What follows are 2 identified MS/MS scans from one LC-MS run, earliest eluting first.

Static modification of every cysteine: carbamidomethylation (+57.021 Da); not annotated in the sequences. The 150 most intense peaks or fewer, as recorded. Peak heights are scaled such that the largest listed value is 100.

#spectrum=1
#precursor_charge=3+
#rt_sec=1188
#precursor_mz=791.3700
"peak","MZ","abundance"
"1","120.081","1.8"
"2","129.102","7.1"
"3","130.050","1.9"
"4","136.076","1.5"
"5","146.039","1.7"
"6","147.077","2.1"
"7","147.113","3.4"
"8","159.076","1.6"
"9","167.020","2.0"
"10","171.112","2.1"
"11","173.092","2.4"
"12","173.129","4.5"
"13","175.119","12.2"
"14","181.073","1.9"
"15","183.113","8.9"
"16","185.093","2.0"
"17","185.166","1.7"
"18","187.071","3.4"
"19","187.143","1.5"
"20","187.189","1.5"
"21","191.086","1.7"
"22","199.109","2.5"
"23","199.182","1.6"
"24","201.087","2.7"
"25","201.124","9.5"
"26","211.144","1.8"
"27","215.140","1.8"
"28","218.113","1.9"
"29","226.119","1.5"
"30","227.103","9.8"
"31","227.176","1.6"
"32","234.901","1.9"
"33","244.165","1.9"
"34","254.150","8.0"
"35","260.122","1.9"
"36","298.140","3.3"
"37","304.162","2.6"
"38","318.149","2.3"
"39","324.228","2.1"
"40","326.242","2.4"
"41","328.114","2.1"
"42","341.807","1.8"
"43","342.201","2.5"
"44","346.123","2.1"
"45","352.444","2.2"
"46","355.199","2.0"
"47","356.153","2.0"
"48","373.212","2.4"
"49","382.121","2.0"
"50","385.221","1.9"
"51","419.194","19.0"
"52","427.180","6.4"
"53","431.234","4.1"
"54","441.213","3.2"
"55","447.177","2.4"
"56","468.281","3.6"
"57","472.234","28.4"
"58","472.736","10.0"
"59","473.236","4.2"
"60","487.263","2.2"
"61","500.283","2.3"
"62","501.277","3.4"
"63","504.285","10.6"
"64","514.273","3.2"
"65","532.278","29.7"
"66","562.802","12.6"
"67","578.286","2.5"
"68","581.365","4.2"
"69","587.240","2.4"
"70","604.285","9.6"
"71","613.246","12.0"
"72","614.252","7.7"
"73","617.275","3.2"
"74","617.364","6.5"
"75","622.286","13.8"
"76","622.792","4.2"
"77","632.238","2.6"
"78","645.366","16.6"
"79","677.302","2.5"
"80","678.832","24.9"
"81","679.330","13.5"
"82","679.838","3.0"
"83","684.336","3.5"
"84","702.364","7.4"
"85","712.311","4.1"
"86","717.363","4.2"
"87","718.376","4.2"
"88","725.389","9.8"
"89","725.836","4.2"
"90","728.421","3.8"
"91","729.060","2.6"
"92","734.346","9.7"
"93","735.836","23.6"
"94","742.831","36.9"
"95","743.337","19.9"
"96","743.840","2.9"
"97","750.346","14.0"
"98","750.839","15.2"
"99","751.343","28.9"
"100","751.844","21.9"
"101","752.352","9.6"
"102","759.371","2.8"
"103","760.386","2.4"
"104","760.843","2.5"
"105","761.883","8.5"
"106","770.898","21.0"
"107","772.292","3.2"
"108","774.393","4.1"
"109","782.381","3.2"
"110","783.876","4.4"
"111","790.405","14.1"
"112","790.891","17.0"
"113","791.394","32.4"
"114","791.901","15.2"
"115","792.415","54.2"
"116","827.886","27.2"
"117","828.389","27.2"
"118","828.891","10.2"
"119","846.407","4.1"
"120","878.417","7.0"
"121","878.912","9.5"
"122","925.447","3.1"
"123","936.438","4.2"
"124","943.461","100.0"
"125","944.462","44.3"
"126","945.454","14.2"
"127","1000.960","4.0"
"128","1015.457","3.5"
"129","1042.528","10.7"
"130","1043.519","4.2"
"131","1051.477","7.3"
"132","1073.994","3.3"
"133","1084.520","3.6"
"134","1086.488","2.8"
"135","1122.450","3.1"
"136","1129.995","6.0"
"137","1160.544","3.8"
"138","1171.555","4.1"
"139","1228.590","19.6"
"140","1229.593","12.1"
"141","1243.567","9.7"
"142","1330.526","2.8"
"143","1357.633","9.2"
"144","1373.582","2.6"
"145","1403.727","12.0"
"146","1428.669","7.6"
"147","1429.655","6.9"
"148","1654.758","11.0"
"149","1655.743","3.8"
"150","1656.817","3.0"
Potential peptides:
1) ISATEDTPEAEGEVPELYHQ[Deamidated]R - 99%
Formula: C101H154N26O40
Monoisotopic mass: 2371.0816 Da
Intensity explained: 38%
Assigned peaks:
  136.076 imm Y
  173.129 a2+
  175.119 y1+
  183.113 b2-H2O+
  201.124 b2+
  244.165 a3+
  254.150 b3-H2O+
  260.122 int SAT
  298.140 int PEA
  304.162 y2+
  328.114 int TED-H2O
  346.123 int TED
  355.199 b4-H2O+
  373.212 b4+
  427.180 int PEAE
  441.213 y3+
  472.234 y7++
  472.736 y7++ isotope
  473.236 y7++ 2nd isotope
  604.285 y4+
  613.246 int PEAEGE
  614.252 int PEAEGE isotope
  617.275 b6+
  717.363 y5+
  827.886 y14++
  828.389 y14++ isotope
  828.891 y14++ 2nd isotope
  846.407 y6+
  878.417 y15++
  878.912 y15++ isotope
  925.447 y7-H2O+
  943.461 y7+
  944.462 y7+ isotope
  1015.457 b10+
  1042.528 y8+
  1086.488 y19++
  1129.995 y20++
  1171.555 y9+
  1228.590 y10+
  1229.593 y10+ isotope
  1357.633 y11+
  1428.669 y12+
  1654.758 y14+

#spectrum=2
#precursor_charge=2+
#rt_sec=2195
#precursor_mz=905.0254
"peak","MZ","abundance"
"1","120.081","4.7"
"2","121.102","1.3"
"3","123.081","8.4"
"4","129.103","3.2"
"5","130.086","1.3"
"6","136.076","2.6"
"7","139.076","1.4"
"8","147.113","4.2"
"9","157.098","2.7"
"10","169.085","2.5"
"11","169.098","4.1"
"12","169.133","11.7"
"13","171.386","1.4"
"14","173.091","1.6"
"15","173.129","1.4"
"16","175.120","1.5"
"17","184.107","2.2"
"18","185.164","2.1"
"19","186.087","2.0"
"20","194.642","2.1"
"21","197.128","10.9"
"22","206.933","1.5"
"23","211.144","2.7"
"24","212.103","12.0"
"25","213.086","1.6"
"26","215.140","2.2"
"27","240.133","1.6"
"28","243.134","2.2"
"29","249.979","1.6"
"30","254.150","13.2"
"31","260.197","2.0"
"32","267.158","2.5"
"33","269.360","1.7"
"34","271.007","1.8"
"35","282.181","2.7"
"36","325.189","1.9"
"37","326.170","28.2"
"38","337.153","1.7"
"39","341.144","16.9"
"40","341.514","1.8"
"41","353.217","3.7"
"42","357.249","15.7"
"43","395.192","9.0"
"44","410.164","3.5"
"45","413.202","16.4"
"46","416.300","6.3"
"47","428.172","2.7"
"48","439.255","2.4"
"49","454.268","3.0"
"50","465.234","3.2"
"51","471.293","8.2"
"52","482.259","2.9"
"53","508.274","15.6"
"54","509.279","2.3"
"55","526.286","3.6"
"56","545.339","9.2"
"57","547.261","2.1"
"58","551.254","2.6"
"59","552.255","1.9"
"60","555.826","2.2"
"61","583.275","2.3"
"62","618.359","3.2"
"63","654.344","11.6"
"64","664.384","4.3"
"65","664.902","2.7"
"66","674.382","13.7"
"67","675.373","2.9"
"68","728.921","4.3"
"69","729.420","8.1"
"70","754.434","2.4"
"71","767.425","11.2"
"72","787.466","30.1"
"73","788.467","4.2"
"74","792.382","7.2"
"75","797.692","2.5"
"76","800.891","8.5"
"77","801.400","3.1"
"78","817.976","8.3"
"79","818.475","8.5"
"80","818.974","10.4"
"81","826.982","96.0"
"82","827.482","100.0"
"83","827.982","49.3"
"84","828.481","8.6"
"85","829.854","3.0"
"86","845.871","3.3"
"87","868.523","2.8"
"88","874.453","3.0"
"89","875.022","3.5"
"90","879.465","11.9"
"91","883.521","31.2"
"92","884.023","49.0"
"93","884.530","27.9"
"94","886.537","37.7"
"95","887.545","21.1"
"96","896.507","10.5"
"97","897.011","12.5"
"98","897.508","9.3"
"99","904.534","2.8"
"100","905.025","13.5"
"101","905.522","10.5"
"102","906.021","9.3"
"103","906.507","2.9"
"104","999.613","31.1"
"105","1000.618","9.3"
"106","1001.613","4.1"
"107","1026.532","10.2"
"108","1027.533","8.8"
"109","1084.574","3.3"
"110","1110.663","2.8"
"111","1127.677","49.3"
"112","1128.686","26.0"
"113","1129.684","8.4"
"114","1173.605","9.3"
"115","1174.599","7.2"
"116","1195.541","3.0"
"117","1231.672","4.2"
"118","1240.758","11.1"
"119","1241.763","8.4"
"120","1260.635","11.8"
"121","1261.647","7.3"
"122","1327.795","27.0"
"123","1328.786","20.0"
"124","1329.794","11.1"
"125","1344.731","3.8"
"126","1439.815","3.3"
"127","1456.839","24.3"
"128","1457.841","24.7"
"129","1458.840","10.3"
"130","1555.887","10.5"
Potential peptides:
1) [Carbamyl]-LPVESIQIVLEELRK - 99%
Formula: C81H141N21O25
Monoisotopic mass: 1808.0407 Da
Intensity explained: 65%
Assigned peaks:
  129.103 a1+
  130.086 y1-NH3+
  147.113 y1+
  157.098 b1+
  169.133 int PV-CO
  197.128 int PV
  215.140 int LE-CO
  243.134 int LE
  254.150 b2+
  326.170 int PVE
  353.217 b3+
  413.202 int PVES
  416.300 y3+
  454.268 a4+
  482.259 b4+
  526.286 int PVESI
  545.339 y4+
  555.826 y9-NH3++
  654.344 int PVESIQ
  674.382 y5+
  728.921 y12++
  787.466 y6+
  788.467 y6+ isotope
  817.976 y14-H2O++
  818.475 y14-H2O++ isotope
  818.974 y14-H2O++ 2nd isotope
  826.982 y14++
  827.482 y14++ isotope
  827.982 y14++ 2nd isotope
  828.481 y14++ 3rd isotope
  868.523 y7-H2O+
  886.537 y7+
  887.545 y7+ isotope
  896.507 parent-NH3++
  897.011 parent-NH3++ isotope
  897.508 parent-NH3++ 2nd isotope
  905.025 parent++
  905.522 parent++ isotope
  906.021 parent++ 2nd isotope
  999.613 y8+
  1000.618 y8+ isotope
  1001.613 y8+ 2nd isotope
  1110.663 y9-NH3+
  1127.677 y9+
  1128.686 y9+ isotope
  1129.684 y9+ 2nd isotope
  1240.758 y10+
  1241.763 y10+ isotope
  1327.795 y11+
  1439.815 y12-NH3+
  1456.839 y12+
  1457.841 y12+ isotope
  1458.840 y12+ 2nd isotope
  1555.887 y13+

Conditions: Taxonomy: Homo sapiens. The digest was prepared with trypsin. Note that fragmentation was by HCD.